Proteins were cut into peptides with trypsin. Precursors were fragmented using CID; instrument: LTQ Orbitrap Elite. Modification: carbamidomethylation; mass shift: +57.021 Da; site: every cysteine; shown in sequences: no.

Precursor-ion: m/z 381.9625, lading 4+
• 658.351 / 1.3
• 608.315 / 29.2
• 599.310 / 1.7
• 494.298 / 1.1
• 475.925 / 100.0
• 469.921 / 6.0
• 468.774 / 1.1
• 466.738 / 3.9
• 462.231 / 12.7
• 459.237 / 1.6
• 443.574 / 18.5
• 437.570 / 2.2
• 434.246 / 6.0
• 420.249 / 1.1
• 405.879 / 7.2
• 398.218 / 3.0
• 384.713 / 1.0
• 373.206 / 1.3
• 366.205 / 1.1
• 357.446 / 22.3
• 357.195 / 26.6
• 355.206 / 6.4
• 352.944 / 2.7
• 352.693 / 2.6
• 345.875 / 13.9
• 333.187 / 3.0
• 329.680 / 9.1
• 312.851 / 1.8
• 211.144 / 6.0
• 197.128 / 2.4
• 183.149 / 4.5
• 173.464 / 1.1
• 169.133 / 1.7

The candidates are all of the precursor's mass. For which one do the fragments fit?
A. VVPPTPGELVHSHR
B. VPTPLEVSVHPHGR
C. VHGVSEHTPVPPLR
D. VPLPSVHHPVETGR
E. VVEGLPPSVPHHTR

Answer: D
b and y ions with a match: 2 for A, 3 for B, 1 for C, 14 for D and 1 for E.

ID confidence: near certain
Interpreted peaks: a2 at 169.133 | internal PL-CO at 183.149 | b2 at 197.128 | internal PL at 211.144 | y6++ at 329.680 | y3 at 333.187 | b10+++ at 355.206 | y13++++ at 357.195 | y13++++ M+1 at 357.446 | b11+++ at 398.218 | y11+++ at 405.879 | b8++ at 434.246 | y12+++ at 443.574 | y4 at 462.231 | y8++ at 466.738 | y13+++ at 475.925 | b5 at 494.298 | y11-H2O++ at 599.310 | y11++ at 608.315 | y6 at 658.351